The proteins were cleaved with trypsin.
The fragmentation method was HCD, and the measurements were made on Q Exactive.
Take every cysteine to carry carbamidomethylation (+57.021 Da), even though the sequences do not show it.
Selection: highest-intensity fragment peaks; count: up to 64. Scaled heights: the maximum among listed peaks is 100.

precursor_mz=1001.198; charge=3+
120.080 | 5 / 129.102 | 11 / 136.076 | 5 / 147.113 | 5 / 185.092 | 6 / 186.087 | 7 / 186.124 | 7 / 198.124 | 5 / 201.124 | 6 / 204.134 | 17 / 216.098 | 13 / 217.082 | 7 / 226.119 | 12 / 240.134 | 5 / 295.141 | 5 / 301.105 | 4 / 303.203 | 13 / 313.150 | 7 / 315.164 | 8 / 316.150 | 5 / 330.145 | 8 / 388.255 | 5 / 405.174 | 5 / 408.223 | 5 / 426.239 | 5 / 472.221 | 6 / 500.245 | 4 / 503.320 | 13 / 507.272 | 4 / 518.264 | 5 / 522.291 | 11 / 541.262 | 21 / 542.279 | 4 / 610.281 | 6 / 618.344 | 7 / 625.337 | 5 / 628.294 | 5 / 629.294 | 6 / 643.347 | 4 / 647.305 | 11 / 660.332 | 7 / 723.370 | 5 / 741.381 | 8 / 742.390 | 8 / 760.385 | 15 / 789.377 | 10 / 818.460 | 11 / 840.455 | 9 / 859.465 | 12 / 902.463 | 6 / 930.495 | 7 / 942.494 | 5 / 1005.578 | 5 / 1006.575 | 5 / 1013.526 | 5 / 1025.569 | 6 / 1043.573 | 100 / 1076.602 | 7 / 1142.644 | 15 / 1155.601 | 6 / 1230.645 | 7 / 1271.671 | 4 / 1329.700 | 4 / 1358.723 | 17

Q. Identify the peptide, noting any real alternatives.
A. AAPSYGLEIVTAGVTNVSEVPQSLDSIVGK (very high)

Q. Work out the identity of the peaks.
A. 129.10 -> y1-H2O; 136.08 -> imm. Y; 147.11 -> y1; 185.09 -> internal PS; 186.12 -> y2-H2O; 198.12 -> internal PQ-CO; 201.12 -> internal VT; 204.13 -> y2; 216.10 -> internal TN; 217.08 -> internal SE; 226.12 -> internal PQ; 240.13 -> b3; 295.14 -> internal PQS-H2O; 303.20 -> y3; 313.15 -> internal PQS; 315.16 -> internal VTN; 316.15 -> internal VSE; 405.17 -> internal PSYG; 472.22 -> b5-H2O; 503.32 -> y5; 518.26 -> internal PSYGL; 522.29 -> y10++; 541.26 -> internal PQSLD; 618.34 -> y6; 628.29 -> internal PQSLDS; 647.31 -> internal PSYGLE; 660.33 -> b7; 789.38 -> b8; 818.46 -> y8; 902.46 -> b9; 1025.57 -> y10-H2O; 1043.57 -> y10; 1142.64 -> y11; 1155.60 -> b12-H2O; 1230.65 -> b13; 1271.67 -> y12; 1329.70 -> b14; 1358.72 -> y13

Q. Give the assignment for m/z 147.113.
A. m/z 147.113 corresponds to y1, i.e. the last residue (K), charge 1+.

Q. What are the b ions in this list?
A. b3, b7, b8, b9, b13 and b14.

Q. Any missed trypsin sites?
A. It has none.

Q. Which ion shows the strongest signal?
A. m/z: 1043.573 | Ion: y10 | Description: the last 10 residues (PQSLDSIVGK), charge 1+